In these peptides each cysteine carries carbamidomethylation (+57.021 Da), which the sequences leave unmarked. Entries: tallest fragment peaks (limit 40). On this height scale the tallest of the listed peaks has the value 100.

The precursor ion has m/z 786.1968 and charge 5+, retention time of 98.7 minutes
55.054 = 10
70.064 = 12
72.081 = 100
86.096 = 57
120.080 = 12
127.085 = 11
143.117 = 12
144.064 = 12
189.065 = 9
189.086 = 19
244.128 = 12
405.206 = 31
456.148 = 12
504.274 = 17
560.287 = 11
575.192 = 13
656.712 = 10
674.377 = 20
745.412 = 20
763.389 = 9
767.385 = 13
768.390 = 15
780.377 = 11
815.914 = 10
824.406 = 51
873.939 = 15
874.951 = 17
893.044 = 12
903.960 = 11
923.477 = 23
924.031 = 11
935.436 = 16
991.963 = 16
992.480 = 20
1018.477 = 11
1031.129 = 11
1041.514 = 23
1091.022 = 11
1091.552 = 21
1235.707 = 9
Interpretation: DTVYDAVK[Carbamyl]SMTHHNVGALVVVNSEEDKSIAGIVTER - unlikely, 35%
Marked peaks:
55.054 = 10 "none"
70.064 = 12 "none"
72.081 = 100 "immonium V"
86.096 = 57 "immonium L/I"
120.080 = 12 "none"
127.085 = 11 "none"
143.117 = 12 "none"
144.064 = 12 "none"
189.065 = 9 "none"
189.086 = 19 "a2"
244.128 = 12 "y4-17^2+"
405.206 = 31 "y3"
456.148 = 12 "none"
504.274 = 17 "y4"
560.287 = 11 "none"
575.192 = 13 "none"
656.712 = 10 "none"
674.377 = 20 "y6"
745.412 = 20 "y7"
763.389 = 9 "none"
767.385 = 13 "y14^2+"
768.390 = 15 "none"
780.377 = 11 "none"
815.914 = 10 "none"
824.406 = 51 "y15^2+"
873.939 = 15 "y16^2+"
874.951 = 17 "none"
893.044 = 12 "none"
903.960 = 11 "none"
923.477 = 23 "y17^2+"
924.031 = 11 "none"
935.436 = 16 "b8"
991.963 = 16 "b18^2+"
992.480 = 20 "none"
1018.477 = 11 "none"
1031.129 = 11 "none"
1041.514 = 23 "none"
1091.022 = 11 "b20^2+"
1091.552 = 21 "none"
1235.707 = 9 "none"

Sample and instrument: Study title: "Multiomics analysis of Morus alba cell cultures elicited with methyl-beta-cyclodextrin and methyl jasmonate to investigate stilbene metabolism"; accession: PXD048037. Sample organism: Morus alba. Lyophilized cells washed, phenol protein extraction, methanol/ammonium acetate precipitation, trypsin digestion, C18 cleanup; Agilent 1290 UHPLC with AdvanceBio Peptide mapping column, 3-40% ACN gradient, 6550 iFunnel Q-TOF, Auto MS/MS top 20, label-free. Experimental condition: material: suspension culture cells; extract: total protein, phenol extraction, tryptic digest. The protease here was trypsin. The instrument was 6550 iFunnel Q-TOF LC/MS, and the fragmentation method was CID.